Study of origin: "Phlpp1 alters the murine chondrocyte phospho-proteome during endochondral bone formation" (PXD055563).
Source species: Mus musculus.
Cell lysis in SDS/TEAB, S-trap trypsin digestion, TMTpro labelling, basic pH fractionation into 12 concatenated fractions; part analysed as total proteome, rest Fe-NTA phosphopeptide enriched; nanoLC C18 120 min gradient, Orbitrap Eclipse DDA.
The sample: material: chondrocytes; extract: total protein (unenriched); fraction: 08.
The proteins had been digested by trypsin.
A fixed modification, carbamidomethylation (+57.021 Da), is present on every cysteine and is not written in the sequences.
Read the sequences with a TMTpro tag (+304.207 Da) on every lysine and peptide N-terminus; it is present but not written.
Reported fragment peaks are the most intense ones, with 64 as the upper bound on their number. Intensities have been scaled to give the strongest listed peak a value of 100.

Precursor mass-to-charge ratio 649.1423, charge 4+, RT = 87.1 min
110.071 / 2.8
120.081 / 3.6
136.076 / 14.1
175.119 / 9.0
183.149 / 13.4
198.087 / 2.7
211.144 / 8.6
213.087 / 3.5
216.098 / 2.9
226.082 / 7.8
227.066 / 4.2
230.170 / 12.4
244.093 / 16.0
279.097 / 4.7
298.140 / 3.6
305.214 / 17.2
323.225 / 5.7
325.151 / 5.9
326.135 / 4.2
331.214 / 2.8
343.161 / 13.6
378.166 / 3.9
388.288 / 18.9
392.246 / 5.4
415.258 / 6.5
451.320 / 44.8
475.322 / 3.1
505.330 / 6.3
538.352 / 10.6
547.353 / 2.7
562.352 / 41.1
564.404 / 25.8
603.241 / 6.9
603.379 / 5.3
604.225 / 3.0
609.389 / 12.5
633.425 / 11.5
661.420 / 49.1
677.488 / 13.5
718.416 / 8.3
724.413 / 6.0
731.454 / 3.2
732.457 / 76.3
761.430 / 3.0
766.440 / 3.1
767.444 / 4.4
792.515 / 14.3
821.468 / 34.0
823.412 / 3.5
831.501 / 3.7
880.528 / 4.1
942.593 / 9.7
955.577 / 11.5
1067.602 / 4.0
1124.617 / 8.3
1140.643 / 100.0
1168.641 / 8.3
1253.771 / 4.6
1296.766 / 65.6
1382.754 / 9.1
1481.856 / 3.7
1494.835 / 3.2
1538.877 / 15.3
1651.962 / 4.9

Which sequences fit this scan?
SLGVAPLLGNNKPDASK, probability 0.99

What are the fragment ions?
b5 732.46 | b4 661.42 | y1 451.32 | b3 562.35 | y5 821.47 | tag ion 305.21 | y9 1538.88 | y3 609.39 | a4 633.43 | y2 538.35 | b7 942.59 | int(GNNK) 718.42 | b2 505.33 | y4 724.41 | b1 392.25 | y10 1651.96 | y6 1253.77 | y8 1481.86 | y9-NH3^2 761.43

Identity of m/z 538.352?
For m/z 538.352, the assignment is y2: the last 2 residues (SK), charge 1+.

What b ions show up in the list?
b1, b2, b3, b4, b5 and b7.

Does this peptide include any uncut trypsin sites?
None present.

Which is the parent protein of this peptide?
Transport and Golgi organization protein 1 homolog (Mia3, Q8BI84), residues 559 to 575.